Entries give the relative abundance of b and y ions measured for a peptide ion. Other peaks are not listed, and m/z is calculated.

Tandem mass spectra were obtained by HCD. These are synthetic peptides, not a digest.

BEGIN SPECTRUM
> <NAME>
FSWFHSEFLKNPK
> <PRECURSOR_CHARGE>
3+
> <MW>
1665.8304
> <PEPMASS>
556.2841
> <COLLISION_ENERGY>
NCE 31
| # | Ion m/z | Intensity | Ion |
| :--- | :--- | :--- | :--- |
| 1 | 147.113 | 11 | y1 |
| 2 | 235.108 | 25 | b2 |
| 3 | 244.166 | 38 | y2 |
| 4 | 300.197 | 2 | y5 2+ |
| 5 | 358.208 | 18 | y3 |
| 6 | 373.732 | 6 | y6 2+ |
| 7 | 481.769 | 6 | y8 2+ |
| 8 | 486.303 | 13 | y4 |
| 9 | 550.298 | 73 | y9 2+ |
| 10 | 599.388 | 11 | y5 |
| 11 | 623.833 | 55 | y10 2+ |
| 12 | 655.322 | 3 | b10 2+ |
| 13 | 712.343 | 4 | b11 2+ |
| 14 | 716.872 | 64 | y11 2+ |
| 15 | 746.456 | 11 | y6 |
| 16 | 760.388 | 100 | y12 2+ |
| 17 | 875.499 | 7 | y7 |
| 18 | 921.389 | 6 | b7 |
| 19 | 962.531 | 26 | y8 |
| 20 | 1068.457 | 1 | b8 |
| 21 | 1099.589 | 11 | y9 |
| 22 | 1246.658 | 2 | y10 |
END SPECTRUM

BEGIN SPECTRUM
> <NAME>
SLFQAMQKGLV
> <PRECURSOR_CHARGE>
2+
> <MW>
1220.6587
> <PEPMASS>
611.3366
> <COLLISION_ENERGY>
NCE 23
| # | Ion m/z | Intensity | Ion |
| :--- | :--- | :--- | :--- |
| 1 | 118.086 | 15 | y1 |
| 2 | 201.123 | 25 | b2 |
| 3 | 231.170 | 11 | y2 |
| 4 | 288.192 | 4 | y3 |
| 5 | 348.192 | 14 | b3 |
| 6 | 416.287 | 11 | y4 |
| 7 | 437.744 | 5 | y8 2+ |
| 8 | 467.744 | 8 | b8 2+ |
| 9 | 476.250 | 8 | b4 |
| 10 | 496.255 | 69 | b9 2+ |
| 11 | 511.279 | 47 | y9 2+ |
| 12 | 544.345 | 10 | y5 |
| 13 | 547.287 | 11 | b5 |
| 14 | 552.797 | 25 | b10 2+ |
| 15 | 675.386 | 27 | y6 |
| 16 | 678.328 | 7 | b6 |
| 17 | 746.423 | 47 | y7 |
| 18 | 806.387 | 5 | b7 |
| 19 | 874.482 | 24 | y8 |
| 20 | 934.482 | 6 | b8 |
| 21 | 991.503 | 100 | b9 |
| 22 | 1021.550 | 22 | y9 |
| 23 | 1104.587 | 28 | b10 |
END SPECTRUM

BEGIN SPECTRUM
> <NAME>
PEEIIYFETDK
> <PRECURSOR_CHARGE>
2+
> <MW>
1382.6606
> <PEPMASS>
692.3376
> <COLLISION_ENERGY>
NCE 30
| # | Ion m/z | Intensity | Ion |
| :--- | :--- | :--- | :--- |
| 1 | 147.113 | 23 | y1 |
| 2 | 227.103 | 62 | b2 |
| 3 | 262.140 | 13 | y2 |
| 4 | 356.145 | 100 | b3 |
| 5 | 363.187 | 22 | y3 |
| 6 | 469.229 | 43 | b4 |
| 7 | 492.230 | 16 | y4 |
| 8 | 582.313 | 10 | b5 |
| 9 | 639.298 | 31 | y5 |
| 10 | 802.362 | 57 | y6 |
| 11 | 915.446 | 76 | y7 |
| 12 | 1028.530 | 34 | y8 |
| 13 | 1157.573 | 59 | y9 |
| 14 | 1286.615 | 31 | y10 |
END SPECTRUM

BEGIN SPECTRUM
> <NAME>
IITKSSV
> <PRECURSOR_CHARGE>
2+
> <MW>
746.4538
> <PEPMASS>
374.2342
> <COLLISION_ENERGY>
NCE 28
| # | Ion m/z | Intensity | Ion |
| :--- | :--- | :--- | :--- |
| 1 | 118.086 | 5 | y1 |
| 2 | 205.118 | 4 | y2 |
| 3 | 227.175 | 15 | b2 |
| 4 | 292.150 | 8 | y3 |
| 5 | 317.692 | 1 | y6 2+ |
| 6 | 328.223 | 1 | b3 |
| 7 | 420.245 | 37 | y4 |
| 8 | 521.293 | 100 | y5 |
| 9 | 543.350 | 1 | b5 |
| 10 | 630.382 | 1 | b6 |
| 11 | 634.377 | 31 | y6 |
END SPECTRUM

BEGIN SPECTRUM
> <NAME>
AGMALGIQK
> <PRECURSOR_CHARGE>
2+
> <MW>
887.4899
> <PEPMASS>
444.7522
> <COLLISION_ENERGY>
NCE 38
| # | Ion m/z | Intensity | Ion |
| :--- | :--- | :--- | :--- |
| 1 | 129.066 | 37 | b2 |
| 2 | 147.113 | 30 | y1 |
| 3 | 223.142 | 4 | y4 2+ |
| 4 | 260.106 | 75 | b3 |
| 5 | 275.171 | 81 | y2 |
| 6 | 279.684 | 1 | y5 2+ |
| 7 | 331.143 | 10 | b4 |
| 8 | 388.255 | 23 | y3 |
| 9 | 445.277 | 100 | y4 |
| 10 | 501.249 | 1 | b6 |
| 11 | 558.361 | 68 | y5 |
| 12 | 629.398 | 86 | y6 |
| 13 | 760.439 | 8 | y7 |
| 14 | 817.460 | 12 | y8 |
END SPECTRUM